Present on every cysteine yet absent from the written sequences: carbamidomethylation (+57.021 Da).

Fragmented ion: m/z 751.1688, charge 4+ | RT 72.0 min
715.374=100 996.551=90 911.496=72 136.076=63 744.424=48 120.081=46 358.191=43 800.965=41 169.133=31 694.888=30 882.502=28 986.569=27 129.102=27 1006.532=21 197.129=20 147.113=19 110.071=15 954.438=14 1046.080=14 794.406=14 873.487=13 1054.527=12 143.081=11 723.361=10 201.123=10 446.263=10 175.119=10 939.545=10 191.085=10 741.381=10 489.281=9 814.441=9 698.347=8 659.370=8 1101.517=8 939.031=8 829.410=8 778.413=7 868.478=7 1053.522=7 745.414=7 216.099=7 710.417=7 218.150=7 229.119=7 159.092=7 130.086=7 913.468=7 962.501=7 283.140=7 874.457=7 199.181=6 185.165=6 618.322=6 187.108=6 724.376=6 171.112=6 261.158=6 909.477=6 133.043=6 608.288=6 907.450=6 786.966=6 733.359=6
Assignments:
175.119  y1
489.281  y4
618.322  y5
715.374  y6
358.191  y6^2
814.441  y7
911.496  y8
710.417  b6
873.487  b7
986.569  b8
659.370  b11^2
694.888  b12^2
744.424  b13^2
800.965  b14^2
882.502  b15^2
939.031  b16^2
996.551  b17^2
1046.080  b18^2
698.347  y6-NH3
169.133  int(VP-CO)
171.112  int(AV)
197.129  int(VP)
201.123  int(ID-CO)
216.099  int(QS)
229.119  int(ID)
110.071  imm(H)
136.076  imm(Y)
Match: RLTLPEYLPPHAVIYIDVPVPEVQSR
Certainty: almost certain
Modified residues: none
Formula: C140H221N35O38
Monoisotopic mass: 3000.6437 Da
Precursor error: +0.8 ppm
Explained intensity: 66%
Bond coverage: 16 of 25
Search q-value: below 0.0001
Protein match: NADH dehydrogenase [ubiquinone] 1 alpha subcomplex subunit 10, mitochondrial (Ndufa10, Q99LC3)
Location: 192-217
Taxon: Mus musculus

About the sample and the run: The study covers Homo sapiens and Mus musculus. Conditions of this sample: strain: C57BL/6; material: cerebellum; genotype: wild type; extract: whole tissue lysate (8 M urea); method: Orbitrap Exploris 480. Digestion enzyme: trypsin. The fragmentation method was HCD.